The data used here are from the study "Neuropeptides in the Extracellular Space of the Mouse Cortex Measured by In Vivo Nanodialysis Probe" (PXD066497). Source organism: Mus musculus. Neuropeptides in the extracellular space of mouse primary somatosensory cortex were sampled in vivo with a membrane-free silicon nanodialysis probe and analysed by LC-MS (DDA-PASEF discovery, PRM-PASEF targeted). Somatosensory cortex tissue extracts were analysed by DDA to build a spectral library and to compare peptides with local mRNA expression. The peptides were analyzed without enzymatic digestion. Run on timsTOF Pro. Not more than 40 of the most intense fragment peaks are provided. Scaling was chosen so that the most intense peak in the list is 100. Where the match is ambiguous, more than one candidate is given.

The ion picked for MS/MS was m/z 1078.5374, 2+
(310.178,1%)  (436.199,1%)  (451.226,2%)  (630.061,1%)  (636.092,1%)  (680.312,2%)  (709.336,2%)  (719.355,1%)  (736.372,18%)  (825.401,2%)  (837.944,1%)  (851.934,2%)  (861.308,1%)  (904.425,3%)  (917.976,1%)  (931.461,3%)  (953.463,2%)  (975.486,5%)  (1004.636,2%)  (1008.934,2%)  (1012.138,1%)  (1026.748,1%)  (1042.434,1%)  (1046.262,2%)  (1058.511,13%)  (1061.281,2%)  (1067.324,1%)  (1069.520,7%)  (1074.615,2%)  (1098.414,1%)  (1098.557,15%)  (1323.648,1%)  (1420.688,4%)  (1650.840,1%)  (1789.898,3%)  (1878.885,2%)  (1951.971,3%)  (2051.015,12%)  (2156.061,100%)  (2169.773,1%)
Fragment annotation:
| m/z | ion |
|---|---|
| 436.199 | y5 |
| 904.425 | y11 |
| 1058.511 | y13 +PG |
| 1323.648 | y16 +PPA |
| 1420.688 | y17 +P |
| 736.372 | b6 |
| 1098.557 | b10 |
| 825.401 | b17++ |
| 975.486 | b21++ |
| 2051.015 | b22 +T |
| 719.355 | b6-NH3 |
| 851.934 | b18-H2O++ |
| 1789.898 | b19-H2O |
| 931.461 | b20-NH3++ |
| 1069.520 | parent-H2O++ |
| 2156.061 | parent |
| 451.226 | int(PQQP) |
Peptide candidates: {"RPEPQQPPPAPGPGAATASAATS": "very likely, 90%"}
Modified residues: none; Intensity explained: 84%; Protein match: Synapsin-2 (Syn2, Q64332); Position in protein: 28-50; Taxon: Mus musculus